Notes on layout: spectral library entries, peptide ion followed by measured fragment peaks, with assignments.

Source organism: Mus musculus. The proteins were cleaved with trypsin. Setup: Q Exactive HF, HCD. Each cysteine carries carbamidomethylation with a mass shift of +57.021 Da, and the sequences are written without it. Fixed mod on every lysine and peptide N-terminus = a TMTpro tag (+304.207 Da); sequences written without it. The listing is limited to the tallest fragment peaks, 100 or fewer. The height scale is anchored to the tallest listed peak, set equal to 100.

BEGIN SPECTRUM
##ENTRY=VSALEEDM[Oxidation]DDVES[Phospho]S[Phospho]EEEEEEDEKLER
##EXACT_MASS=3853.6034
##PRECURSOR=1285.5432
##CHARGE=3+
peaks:
138.055: 100.0 | 404.283: 55.1 (b1) | 204.087: 45.5 | 804.481: 42.1 (b5) | 562.353: 38.1 (b3) |
301.567: 32.6 | 675.437: 32.0 (b4) | 305.215: 31.5 (cleaved tag) | 168.066: 28.2 | 175.119: 27.8 (y1) |
376.288: 27.7 (a1) | 491.315: 26.6 (b2) | 1048.551: 26.3 (b7) | 274.092: 25.9 | 451.321: 22.9 |
978.591: 20.8 (y5) | 489.799: 20.1 (y5++) | 301.556: 19.6 | 186.076: 17.3 | 230.171: 16.3 |
727.424: 15.9 | 1003.463: 15.3 | 548.373: 13.3 | 366.140: 13.0 | 1361.636: 12.8 (b10-CH4SO) |
933.522: 12.3 (b6) | 417.246: 11.8 (y3) | 241.082: 11.1 | 2006.910: 10.1 | 849.547: 10.0 (y4) |
522.358: 9.7 | 348.257: 9.5 | 235.119: 9.4 | 233.181: 9.0 | 1117.515: 8.8 |
304.162: 8.7 (y2) | 197.045: 8.3 | 388.289: 8.3 | 379.125: 8.1 | 480.794: 7.7 (y5-H2O++) |
167.034: 7.7 | 121.029: 7.3 | 292.103: 7.2 | 2005.911: 7.2 | 323.225: 6.5 |
374.102: 6.5 | 1222.665: 6.5 (y7) | 1093.620: 6.5 (y6) | 969.452: 6.5 (y13-H3PO4++ isotope) | 136.076: 6.4 |
877.496: 6.3 | 1068.480: 6.3 | 1480.742: 5.8 (y9) | 1246.615: 5.8 (b9-CH4SO) | 960.580: 5.8 (y5-H2O) |
676.355: 5.6 (y8++) | 259.093: 5.5 | 263.070: 5.5 | 2134.963: 5.5 | 1204.646: 5.4 (y7-H2O) |
252.135: 5.2 | 647.442: 5.2 (a4) | 1058.980: 5.0 | 250.083: 4.9 | 822.469: 4.8 |
968.952: 4.7 (y13-H3PO4++) | 544.342: 4.7 (b3-H2O) | 195.113: 4.7 | 420.242: 4.7 | 824.473: 4.7 |
144.066: 4.6 | 508.167: 4.6 | 1199.559: 4.5 | 376.251: 4.5 | 550.388: 4.5 |
722.437: 4.5 | 819.462: 4.4 | 214.071: 4.3 | 994.956: 4.2 | 1738.823: 4.2 (y11) |
199.072: 4.2 | 740.875: 4.2 (y9++) | 1175.528: 4.2 | 179.170: 4.2 | 805.399: 4.1 (y10++) |
870.418: 4.0 | 1351.704: 4.0 (y8) | 158.093: 4.0 (y1-NH3) | 715.189: 4.0 | 547.313: 4.0 (y6++) |
243.135: 3.9 | 213.087: 3.9 | 789.516: 3.9 | 392.246: 3.8 | 1653.735: 3.8 |
1905.803: 3.8 | 807.428: 3.8 | 861.502: 3.8 | 1721.279: 3.7 | 1067.982: 3.7
END SPECTRUM
Est. probability: 99%